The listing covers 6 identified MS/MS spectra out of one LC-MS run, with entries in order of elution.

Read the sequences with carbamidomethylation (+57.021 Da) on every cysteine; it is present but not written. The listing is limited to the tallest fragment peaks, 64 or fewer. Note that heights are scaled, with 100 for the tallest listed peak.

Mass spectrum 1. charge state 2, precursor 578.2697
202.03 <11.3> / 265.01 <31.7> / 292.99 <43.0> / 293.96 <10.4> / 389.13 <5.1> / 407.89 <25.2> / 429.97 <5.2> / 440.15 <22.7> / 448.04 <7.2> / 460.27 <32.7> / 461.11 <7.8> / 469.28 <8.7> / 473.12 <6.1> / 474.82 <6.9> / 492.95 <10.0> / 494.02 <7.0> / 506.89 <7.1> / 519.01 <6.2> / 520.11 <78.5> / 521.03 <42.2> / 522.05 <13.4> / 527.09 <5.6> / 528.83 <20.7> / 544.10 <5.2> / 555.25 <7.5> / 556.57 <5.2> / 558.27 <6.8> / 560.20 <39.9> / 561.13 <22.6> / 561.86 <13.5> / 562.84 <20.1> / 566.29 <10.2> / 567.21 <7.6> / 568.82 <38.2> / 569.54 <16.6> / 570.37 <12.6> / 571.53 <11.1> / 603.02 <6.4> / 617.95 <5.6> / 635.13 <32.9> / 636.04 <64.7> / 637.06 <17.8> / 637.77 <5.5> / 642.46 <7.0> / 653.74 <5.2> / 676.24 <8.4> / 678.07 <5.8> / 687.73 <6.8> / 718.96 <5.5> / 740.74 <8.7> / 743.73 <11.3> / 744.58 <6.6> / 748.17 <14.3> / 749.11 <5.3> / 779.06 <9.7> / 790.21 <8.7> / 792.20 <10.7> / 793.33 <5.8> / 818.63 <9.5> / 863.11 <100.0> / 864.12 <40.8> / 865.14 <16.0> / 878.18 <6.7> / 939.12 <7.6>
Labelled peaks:
ion	m/z
y4+	520.11
y5+ +D	635.13
y6+ +L	748.17
y7+ +D	863.11
b2+ +YE	292.99
b3+ +D	407.89
b5+ +LD	636.04
a2+	265.01
parent-H2O++	568.82
b5+ iso1	637.06
y6+ iso1	749.11
y7+ iso1	864.12
Interpretation: YEDLDPTFR
Conf.: high, 95%
Theoretical neutral mass: 1154.5244 Da | Precursor mass error: +0.4 ppm | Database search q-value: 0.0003

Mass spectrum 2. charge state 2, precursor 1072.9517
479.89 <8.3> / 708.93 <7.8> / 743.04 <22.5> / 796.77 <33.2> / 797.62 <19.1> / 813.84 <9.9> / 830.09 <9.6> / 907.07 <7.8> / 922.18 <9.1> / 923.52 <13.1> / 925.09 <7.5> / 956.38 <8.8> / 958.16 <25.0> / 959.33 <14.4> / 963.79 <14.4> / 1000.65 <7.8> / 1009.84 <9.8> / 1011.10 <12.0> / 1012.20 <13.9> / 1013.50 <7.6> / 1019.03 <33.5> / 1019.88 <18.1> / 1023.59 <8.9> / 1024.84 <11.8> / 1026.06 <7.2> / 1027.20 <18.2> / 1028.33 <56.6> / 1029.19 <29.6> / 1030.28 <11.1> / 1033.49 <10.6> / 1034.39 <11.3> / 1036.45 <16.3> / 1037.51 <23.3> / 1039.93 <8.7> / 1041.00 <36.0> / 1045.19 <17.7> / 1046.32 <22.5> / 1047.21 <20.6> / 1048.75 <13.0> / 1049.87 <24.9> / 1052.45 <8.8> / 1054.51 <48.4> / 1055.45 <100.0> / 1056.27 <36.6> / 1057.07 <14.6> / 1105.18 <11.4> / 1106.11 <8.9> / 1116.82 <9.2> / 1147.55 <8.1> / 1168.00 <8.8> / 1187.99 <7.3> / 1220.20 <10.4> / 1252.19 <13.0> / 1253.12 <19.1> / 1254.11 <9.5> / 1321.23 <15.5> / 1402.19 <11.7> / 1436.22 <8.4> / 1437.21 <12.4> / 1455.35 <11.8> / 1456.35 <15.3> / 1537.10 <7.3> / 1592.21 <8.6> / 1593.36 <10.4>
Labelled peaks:
ion	m/z
y4+	479.89
y6+ +TQ	708.93
y8+ +TD	925.09
y9+ +D	1039.93
y12+ +SQF	1402.19
b7+	743.04
b8+ +S	830.09
b9+ +Q	958.16
b10+ +F	1105.18
b11+ +D	1220.20
b12+ +T	1321.23
b13+ +D	1436.22
b17++	963.79
b18++ +E	1028.33
y8-H2O+	907.07
b9+ iso1	959.33
b10+ iso1	1106.11
Interpretation: RGSAANWSQFDTDTQM[+15.9949]NEA
Conf.: very high, 99%
Theoretical neutral mass: 2143.8865 Da | Precursor mass error: +1.1 ppm | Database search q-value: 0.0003

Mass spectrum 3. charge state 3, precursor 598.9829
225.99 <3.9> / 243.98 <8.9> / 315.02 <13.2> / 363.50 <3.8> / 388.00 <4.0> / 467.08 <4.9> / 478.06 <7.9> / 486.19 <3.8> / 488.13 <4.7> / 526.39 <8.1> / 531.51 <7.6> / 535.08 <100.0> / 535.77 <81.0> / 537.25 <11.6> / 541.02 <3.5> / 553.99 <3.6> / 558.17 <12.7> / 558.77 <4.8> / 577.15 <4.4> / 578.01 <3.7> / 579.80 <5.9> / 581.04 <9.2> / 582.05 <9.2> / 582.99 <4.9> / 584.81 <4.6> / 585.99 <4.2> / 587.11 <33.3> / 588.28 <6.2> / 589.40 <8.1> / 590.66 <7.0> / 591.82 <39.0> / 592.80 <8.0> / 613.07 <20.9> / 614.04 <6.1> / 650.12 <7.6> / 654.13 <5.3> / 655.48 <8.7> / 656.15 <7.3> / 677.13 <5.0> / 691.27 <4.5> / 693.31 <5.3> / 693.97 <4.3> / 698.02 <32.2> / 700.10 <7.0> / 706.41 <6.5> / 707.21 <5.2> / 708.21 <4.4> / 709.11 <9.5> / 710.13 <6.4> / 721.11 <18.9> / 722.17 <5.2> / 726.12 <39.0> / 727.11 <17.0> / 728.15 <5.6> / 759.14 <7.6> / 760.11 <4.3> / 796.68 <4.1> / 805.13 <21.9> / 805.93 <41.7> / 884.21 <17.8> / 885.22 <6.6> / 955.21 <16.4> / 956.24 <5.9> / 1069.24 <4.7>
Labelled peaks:
ion	m/z
y9++	535.08
y10++ +I	591.82
y12++ +GA	656.15
y13++ +T	706.41
b7+	613.07
y9-H2O++	526.39
b7+ iso1	614.04
Interpretation: ANPTTGAIPQNELNNLK
Conf.: high, 90%
Theoretical neutral mass: 1793.9272 Da | Precursor mass error: -0.2 ppm | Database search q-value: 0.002

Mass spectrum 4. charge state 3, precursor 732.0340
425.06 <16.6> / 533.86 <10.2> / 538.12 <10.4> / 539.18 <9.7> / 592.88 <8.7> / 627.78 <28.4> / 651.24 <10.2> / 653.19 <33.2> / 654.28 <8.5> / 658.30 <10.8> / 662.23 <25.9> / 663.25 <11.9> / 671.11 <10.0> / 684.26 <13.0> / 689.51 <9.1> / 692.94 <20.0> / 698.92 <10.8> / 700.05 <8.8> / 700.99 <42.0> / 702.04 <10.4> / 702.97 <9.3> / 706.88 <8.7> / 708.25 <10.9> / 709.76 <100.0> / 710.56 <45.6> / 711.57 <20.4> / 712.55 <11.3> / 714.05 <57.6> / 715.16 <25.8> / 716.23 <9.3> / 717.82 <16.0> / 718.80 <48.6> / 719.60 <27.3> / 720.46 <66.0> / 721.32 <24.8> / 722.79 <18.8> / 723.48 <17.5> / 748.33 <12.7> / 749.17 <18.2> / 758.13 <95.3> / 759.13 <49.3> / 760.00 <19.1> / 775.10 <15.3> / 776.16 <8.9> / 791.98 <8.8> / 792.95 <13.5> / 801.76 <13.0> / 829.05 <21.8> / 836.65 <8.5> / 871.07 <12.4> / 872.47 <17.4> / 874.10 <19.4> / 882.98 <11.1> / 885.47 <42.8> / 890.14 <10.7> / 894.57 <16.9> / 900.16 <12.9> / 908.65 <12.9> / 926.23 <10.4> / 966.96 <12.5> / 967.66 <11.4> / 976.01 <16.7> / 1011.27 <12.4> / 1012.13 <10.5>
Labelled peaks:
ion	m/z
y3+ +YSR	425.06
y4+ +I	538.12
y5+ +Y	700.99
y6+ +G	758.13
y12++	723.48
y15++ +YGV	882.98
b8+	749.17
b13++	662.23
b14++ +I	718.80
b17++ +GYI	885.47
b18++ +Y	966.96
b13-H2O++	653.19
b14-H2O++	709.76
y5+ iso1	702.04
y6+ iso1	759.13
Interpretation: LSSAAYGVDMLNTIGYIYSR
Conf.: high, 90%
Theoretical neutral mass: 2193.0776 Da | Precursor mass error: +1.2 ppm | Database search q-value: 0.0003

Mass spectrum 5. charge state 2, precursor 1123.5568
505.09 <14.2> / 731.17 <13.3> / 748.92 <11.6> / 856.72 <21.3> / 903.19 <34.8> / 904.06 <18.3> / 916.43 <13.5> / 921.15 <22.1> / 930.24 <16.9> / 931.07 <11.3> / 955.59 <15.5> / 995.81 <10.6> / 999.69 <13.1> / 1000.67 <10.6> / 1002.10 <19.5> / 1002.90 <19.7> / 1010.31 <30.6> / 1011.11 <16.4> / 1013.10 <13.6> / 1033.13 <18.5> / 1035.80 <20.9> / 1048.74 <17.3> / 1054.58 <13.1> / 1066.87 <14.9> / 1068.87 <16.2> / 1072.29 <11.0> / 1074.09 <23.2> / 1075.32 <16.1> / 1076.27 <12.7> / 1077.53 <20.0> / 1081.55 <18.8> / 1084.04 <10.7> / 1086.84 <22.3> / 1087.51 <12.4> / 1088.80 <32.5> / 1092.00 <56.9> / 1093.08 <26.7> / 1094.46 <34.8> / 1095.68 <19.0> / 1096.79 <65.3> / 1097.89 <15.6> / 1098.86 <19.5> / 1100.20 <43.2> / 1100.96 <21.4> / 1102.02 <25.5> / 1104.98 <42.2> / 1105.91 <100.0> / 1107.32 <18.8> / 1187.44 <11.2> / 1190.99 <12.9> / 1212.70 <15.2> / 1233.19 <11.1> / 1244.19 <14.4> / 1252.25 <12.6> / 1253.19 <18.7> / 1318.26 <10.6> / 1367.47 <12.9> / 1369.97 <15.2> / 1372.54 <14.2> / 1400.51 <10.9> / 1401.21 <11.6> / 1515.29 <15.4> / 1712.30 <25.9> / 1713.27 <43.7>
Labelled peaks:
ion	m/z
y5+	505.09
y9+	903.19
y16+	1713.27
y18++ +CF	1010.31
b9+	1081.55
b12+ +YVG	1400.51
y9+ iso1	904.06
Interpretation: LLCFPESFSYVGDLLGDSVK
Conf.: very high, 99%
Theoretical neutral mass: 2245.0977 Da | Precursor mass error: +0.6 ppm | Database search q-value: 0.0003

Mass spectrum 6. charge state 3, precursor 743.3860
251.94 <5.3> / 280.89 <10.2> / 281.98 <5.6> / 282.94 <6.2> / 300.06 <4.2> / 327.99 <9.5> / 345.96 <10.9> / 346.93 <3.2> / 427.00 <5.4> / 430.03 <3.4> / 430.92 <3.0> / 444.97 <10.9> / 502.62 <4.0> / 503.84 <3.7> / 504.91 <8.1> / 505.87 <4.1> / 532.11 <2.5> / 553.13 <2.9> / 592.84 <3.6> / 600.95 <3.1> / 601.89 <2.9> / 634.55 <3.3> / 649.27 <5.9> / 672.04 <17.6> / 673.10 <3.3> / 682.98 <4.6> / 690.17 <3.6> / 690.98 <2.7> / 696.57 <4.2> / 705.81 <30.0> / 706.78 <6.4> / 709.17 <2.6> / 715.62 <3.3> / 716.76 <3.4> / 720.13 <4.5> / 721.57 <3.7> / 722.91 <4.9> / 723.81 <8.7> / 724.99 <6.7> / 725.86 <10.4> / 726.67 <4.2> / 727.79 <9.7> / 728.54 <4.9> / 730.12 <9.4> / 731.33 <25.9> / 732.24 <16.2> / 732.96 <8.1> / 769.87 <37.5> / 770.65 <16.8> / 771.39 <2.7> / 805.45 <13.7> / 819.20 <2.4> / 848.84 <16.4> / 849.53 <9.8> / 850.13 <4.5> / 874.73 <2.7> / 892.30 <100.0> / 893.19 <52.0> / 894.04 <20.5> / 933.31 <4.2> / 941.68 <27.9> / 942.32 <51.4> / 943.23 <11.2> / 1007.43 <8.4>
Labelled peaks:
ion	m/z
y11++	592.84
y15++	769.87
y16++ +A	805.45
y17++ +S	848.84
y18++ +S	892.30
y19++ +V	942.32
y20++ +M	1007.43
b4+	444.97
b5+ +S	532.11
b7+ +SA	690.17
b3-H2O+	327.99
b3+ or b7++	345.96
y13++ or y21+++	705.81
Interpretation: [+42.0106]-ATMVSSAGALLAMLGENHTALK
Conf.: high, 90%
Theoretical neutral mass: 2227.1341 Da | Precursor mass error: +0.9 ppm | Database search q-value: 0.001

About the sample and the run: Enzyme used for proteolysis: trypsin. Fragmentation was carried out by CID. Fragment masses are of low resolution, good to about 0.5 m/z.